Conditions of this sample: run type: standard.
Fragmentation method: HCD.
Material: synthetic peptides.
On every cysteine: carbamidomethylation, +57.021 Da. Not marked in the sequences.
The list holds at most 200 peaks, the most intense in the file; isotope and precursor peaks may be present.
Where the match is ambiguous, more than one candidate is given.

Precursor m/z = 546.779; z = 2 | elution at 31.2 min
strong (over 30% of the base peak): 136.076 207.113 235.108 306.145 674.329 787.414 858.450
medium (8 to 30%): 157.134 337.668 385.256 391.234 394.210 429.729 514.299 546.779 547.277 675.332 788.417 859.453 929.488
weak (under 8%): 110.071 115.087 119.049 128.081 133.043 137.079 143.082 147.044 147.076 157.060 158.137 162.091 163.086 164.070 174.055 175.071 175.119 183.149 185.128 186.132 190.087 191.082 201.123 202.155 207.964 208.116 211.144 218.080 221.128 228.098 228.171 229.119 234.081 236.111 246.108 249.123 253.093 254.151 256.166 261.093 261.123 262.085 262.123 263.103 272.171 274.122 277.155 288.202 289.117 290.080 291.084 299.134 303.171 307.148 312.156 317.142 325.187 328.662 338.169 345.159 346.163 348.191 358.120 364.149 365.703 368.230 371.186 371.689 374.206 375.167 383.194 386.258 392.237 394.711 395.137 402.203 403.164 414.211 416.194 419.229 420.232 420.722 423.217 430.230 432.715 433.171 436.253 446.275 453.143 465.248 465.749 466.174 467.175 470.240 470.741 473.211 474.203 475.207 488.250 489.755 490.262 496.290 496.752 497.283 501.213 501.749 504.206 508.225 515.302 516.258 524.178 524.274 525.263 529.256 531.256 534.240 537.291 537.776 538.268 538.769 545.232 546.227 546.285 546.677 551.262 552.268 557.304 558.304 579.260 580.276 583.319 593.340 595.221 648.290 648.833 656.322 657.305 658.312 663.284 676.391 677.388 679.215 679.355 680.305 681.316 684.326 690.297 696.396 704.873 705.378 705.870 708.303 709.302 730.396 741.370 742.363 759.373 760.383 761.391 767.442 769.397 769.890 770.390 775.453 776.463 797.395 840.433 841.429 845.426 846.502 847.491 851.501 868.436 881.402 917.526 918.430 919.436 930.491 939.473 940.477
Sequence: YAAICEPLR
Est. probability: 0.99
PTMs: only the fixed ones
Elemental formula: C48H77N13O14S
Theoretical neutral mass: 1091.5434 Da
Intensity explained: 90%
Bond coverage: 8 of 8
Measured neutral mass: 1091.543 Da
Fragment assignments: 674.329 [y5], 235.108 [b2], 858.450 [y7], 306.145 [b3], 207.113 [a2], 136.076 [imm Y], 787.414 [y6], 859.453 [y7 iso1], 675.332 [y5 iso1], 546.779 [prec^2], 514.299 [y4], 929.488 [y8], 385.256 [y3], 391.234 [a4], 429.729 [y7^2], 157.134 [internal-AI-28], 337.668 [y5^2], 394.210 [y6^2], 788.417 [y6 iso1], 419.229 [b4], 185.128 [internal-AI], 307.148 [b3 iso1], 930.491 [y8 iso1], 236.111 [b2 iso1], 430.230 [y7^2 iso1], 465.248 [y8^2], 175.119 [y1], 208.116 [a2 iso1], 538.268 [prec-17^2], 338.169 [y5^2 iso1], 515.302 [y4 iso1], 394.711 [y6^2 iso1], 345.159 [internal-AIC], 392.237 [a4 iso1], 386.258 [y3 iso1], 256.166 [internal-AAI], 137.079 [imm Y iso1], 537.776 [prec-18^2], 465.749 [y8^2 iso1], 579.260 [b5], 368.230 [y3-17], 420.232 [b4 iso1], 657.305 [y5-17], 274.122 [internal-IC], 290.080 [internal-CE], 143.082 [internal-AA], 133.043 [imm C(cam)], 708.303 [b6], 496.290 [y4-18], 474.203 [internal-AICE], 656.322 [y5-18], 538.769 [prec-17^2 iso1], 211.144 [internal-PL], 551.262 [a5], 158.137 [internal-AI-28 iso1], 288.202 [y2], 328.662 [y5-18^2], 416.194 [internal-AAIC], 115.087 [internal-AA-28], 769.397 [y6-18], 420.722 [y7-18^2], 680.305 [a6], 186.132 [internal-AI iso1], 403.164 [internal-ICE], 841.429 [y7-17], 770.390 [y6-17], 183.149 [internal-PL-28], 840.433 [y7-18], 346.163 [internal-AIC iso1], 709.302 [b6 iso1], 918.430 [b8], 658.312 [y5-17 iso1], 919.436 [b8 iso1], 552.268 [a5 iso1], 475.207 [internal-AICE iso1], 690.297 [b6-18], 262.085 [internal-CE-28], 291.084 [internal-CE iso1]